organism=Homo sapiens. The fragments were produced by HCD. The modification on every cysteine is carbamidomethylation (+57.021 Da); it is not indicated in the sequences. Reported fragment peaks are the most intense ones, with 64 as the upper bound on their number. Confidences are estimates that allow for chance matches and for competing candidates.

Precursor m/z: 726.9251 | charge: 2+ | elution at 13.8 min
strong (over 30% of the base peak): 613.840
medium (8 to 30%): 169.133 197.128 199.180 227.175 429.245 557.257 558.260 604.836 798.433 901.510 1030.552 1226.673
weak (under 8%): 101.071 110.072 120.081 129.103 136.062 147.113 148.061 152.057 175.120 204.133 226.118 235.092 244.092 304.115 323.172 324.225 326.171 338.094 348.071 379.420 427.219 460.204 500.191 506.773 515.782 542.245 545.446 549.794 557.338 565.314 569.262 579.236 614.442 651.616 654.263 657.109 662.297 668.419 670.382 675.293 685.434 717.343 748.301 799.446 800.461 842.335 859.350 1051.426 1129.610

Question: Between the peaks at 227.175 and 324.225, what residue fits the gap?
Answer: The spacing of 97.050 matches proline (P), whose residue mass is 97.053.

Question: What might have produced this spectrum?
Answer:
1. ILPVETDKKPQGK, 99%

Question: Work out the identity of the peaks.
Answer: Q immonium at 101.071 | y1-H2O at 129.103 | y1 at 147.113 | int(PV-CO) at 169.133 | int(PV) at 197.128 | a2 at 199.180 | y2 at 204.133 | int(PQ) at 226.118 | b2 at 227.175 | b3 at 324.225 | int(PVE) at 326.171 | int(PVET) at 427.219 | y4 at 429.245 | y9-H2O++ at 506.773 | y9++ at 515.782 | int(PVETD) at 542.245 | y5 at 557.338 | y10++ at 565.314 | y11-H2O++ at 604.836 | y11++ at 613.840 | y12++ at 670.382 | y6 at 685.434 | y7 at 800.461 | y8 at 901.510 | y9 at 1030.552 | y10 at 1129.610 | y11 at 1226.673

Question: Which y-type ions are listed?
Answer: y1, y2, y4, y5, y6, y7, y8, y9, y10, y11 and y12.

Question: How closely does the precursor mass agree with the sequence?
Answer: The calculated m/z is 726.9247, so the error is +0.6 ppm.

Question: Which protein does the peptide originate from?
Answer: Chromodomain-helicase-DNA-binding protein 2 (CHD2, O14647), residues 1296 to 1308.

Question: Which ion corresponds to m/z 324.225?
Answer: m/z 324.225: b3, the first 3 residues (ILP), charge 1+.